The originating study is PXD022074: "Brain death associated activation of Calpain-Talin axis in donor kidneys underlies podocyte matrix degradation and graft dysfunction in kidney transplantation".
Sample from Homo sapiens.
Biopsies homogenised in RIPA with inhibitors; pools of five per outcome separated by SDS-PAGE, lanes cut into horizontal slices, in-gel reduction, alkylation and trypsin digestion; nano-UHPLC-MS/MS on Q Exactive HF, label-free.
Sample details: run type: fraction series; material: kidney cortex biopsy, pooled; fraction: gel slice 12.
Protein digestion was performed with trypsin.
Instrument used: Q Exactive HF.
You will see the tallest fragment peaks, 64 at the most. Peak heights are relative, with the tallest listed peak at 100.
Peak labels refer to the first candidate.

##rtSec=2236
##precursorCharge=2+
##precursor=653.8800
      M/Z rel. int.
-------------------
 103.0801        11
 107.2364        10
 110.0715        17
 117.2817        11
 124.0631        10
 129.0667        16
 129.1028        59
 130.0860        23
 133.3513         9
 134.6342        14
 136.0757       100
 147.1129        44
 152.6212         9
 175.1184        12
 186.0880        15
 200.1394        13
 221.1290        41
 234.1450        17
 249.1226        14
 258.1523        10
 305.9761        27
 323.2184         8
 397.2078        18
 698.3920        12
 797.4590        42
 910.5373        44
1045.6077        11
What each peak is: 129.1028 [y1-H2O+], 130.0860 [y1-NH3+], 136.0757 [Y immonium], 147.1129 [y1+], 234.1450 [y2+], 258.1523 [b2+], 397.2078 [y3+], 698.3920 [b6+], 797.4590 [b7+], 910.5373 [b8+]
Best candidate: TRNNVLVLYSK
Probability: 99%
Modifications: none
Chemical formula: C58H99N17O17
Matched intensity: 60%
Bonds covered: 6 of 10
Organism: Homo sapiens